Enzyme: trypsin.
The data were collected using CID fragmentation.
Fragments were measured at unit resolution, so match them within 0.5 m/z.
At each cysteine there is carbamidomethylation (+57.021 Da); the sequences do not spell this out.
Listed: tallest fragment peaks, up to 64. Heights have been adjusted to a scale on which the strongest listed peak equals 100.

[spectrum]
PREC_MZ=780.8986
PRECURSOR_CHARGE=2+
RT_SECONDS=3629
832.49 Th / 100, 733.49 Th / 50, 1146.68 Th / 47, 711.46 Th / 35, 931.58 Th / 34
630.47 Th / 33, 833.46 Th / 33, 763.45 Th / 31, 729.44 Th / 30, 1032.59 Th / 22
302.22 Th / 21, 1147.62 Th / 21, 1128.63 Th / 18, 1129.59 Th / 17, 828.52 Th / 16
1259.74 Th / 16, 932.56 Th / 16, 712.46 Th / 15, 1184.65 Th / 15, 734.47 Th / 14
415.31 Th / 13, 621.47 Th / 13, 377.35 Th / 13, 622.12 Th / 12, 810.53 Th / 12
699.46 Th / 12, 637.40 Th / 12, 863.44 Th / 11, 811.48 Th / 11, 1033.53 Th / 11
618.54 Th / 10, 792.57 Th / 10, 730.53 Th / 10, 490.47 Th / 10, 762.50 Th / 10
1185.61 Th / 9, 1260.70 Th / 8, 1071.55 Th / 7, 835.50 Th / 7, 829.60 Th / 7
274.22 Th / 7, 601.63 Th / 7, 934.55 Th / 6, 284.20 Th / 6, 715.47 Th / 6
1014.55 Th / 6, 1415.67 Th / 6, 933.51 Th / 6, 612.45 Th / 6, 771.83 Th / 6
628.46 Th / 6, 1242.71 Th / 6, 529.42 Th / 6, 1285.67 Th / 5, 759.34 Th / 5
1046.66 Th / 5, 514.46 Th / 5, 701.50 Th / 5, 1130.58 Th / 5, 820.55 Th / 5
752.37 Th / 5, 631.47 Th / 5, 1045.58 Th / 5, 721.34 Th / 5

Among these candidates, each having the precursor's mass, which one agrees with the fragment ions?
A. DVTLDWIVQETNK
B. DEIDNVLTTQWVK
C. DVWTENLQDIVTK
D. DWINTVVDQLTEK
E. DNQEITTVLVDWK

D, namely DWINTVVDQLTEK. Match counts for b and y ions: 1 for A, 2 for B, 1 for C, 18 for D and 3 for E.

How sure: secure
Marked peaks:
a2+	274.22
b2-H2O+	284.20
b2+	302.22
y3+	377.35
b3+	415.31
y4+	490.47
b4+	529.42
b5-H2O+	612.45
y5+	618.54
y11-H2O++	621.47
y11++ or b5+	630.47
a6+	701.50
b6-H2O+	711.46
b6-H2O+ M+1	712.46
y6-H2O+	715.47
b6+	729.44
b6+ M+1	730.53
y6+	733.49
y6+ M+1	734.47
b7-H2O+	810.53
b7+	828.52
b7+ M+1	829.60
y7+	832.49
y7+ M+1	833.46
y8+	931.58
y8+ M+1	932.56
y9-H2O+	1014.55
y9+	1032.59
y9+ M+1	1033.53
b9+	1071.55
y10-H2O+	1128.63
y10+	1146.68
y10+ M+1	1147.62
b10+	1184.65
b10+ M+1	1185.61
y11-NH3+	1242.71
y11+	1259.74
y11+ M+1	1260.70
b11+	1285.67